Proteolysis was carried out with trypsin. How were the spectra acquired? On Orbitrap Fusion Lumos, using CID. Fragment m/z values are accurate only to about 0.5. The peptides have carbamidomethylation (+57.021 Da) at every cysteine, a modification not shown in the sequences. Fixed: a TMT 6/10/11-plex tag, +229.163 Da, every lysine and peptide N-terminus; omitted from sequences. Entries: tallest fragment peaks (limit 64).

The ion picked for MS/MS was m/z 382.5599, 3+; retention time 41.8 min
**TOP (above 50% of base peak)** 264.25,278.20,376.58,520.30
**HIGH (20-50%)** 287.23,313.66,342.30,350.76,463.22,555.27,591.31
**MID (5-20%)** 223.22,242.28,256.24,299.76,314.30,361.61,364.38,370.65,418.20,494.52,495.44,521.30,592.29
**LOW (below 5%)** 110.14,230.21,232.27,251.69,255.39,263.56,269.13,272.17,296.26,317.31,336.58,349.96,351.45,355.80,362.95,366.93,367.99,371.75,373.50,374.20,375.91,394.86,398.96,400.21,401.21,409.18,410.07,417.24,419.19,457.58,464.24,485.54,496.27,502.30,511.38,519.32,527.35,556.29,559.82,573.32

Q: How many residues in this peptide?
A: It has 7 residues.

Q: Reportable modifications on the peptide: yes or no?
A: Modifications to report: none.

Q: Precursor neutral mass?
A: The expression (m/z − 1.00728) × 3 evaluates to 1144.658 Da.

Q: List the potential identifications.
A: STHAGSK, 98%

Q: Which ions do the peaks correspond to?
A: 463.22 [y2+], 520.30 [y3+], 591.31 [y4+], 418.20 [b2+], 555.27 [b3+], 278.20 [b3++], 313.66 [b4++], 342.30 [b5++], 502.30 [y3-H2O+], 287.23 [y4-H2O++], 400.21 [b2-H2O+], 376.58 [p-H2O+++], 419.19 [b2+ 13C], 464.24 [y2+ 13C], 521.30 [y3+ 13C], 556.29 [b3+ 13C], 592.29 [y4+ 13C]

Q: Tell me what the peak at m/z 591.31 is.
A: Ion y4+ is the peak at m/z 591.31: the last 4 residues (AGSK), charge 1+.

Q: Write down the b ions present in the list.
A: b2, b3, b4 and b5.

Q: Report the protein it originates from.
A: Deoxyribonuclease TATDN1 (Tatdn1, A0A8I6AHP3), residues 230 to 236 (shared; other genes: 1).